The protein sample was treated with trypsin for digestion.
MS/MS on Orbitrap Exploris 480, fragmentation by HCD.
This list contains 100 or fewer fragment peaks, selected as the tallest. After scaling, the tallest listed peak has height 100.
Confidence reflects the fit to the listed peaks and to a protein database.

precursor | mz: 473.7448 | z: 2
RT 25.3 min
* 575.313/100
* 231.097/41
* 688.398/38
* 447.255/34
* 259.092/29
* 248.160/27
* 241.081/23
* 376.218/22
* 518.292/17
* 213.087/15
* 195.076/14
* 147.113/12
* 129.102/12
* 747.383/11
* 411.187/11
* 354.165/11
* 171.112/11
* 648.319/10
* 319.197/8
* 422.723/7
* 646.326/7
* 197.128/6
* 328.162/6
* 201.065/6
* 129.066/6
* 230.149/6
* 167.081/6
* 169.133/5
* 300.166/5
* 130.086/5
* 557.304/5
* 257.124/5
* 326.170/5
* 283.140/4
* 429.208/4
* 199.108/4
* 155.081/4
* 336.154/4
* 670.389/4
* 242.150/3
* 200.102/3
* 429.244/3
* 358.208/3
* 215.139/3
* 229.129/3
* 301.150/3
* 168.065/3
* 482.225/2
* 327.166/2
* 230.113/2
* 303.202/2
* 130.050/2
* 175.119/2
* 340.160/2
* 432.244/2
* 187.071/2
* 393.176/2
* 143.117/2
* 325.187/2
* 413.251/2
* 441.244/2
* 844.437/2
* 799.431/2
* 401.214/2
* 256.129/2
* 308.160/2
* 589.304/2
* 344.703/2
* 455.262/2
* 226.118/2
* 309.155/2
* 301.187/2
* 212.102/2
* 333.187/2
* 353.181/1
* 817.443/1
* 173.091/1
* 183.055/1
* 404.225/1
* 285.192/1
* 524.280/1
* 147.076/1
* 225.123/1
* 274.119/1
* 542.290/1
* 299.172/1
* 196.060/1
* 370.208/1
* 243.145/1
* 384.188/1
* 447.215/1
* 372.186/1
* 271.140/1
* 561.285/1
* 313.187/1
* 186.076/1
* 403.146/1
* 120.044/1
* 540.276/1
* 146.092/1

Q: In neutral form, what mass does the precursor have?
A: The calculation (m/z − 1.00728) × 2 returns 945.475 Da.

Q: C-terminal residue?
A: Lysine [K].

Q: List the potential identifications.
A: EELGAAGATK - 0.99

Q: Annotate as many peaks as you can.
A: 147.113 [y1] | 248.160 [y2] | 319.197 [y3] | 376.218 [y4] | 447.255 [y5] | 518.292 [y6] | 575.313 [y7] | 688.398 [y8] | 344.703 [y8++] | 817.443 [y9] | 259.092 [b2] | 129.102 [y1-H2O] | 130.086 [y1-NH3] | 230.149 [y2-H2O] | 301.187 [y3-H2O] | 358.208 [y4-H2O] | 429.244 [y5-H2O] | 557.304 [y7-H2O] | 670.389 [y8-H2O] | 799.431 [y9-H2O] | 241.081 [b2-H2O] | 354.165 [b3-H2O] | 411.187 [b4-H2O] | 482.225 [b5-H2O] | 231.097 [a2] | 129.066 [int. GA] | 143.117 [int. LG-CO] | 155.081 [int. AT-H2O] | 171.112 [int. LG] | 173.091 [int. AT] | 200.102 [int. GAA] | 212.102 [int. GAT-H2O] | 230.113 [int. GAT] | 242.150 [int. LGA] | 257.124 [int. GAAG] | 271.140 [int. AAGA] | 301.150 [int. AGAT] | 313.187 [int. LGAA]

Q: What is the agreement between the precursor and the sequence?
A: By calculation the m/z is 473.7456, which means an error of -1.8 ppm.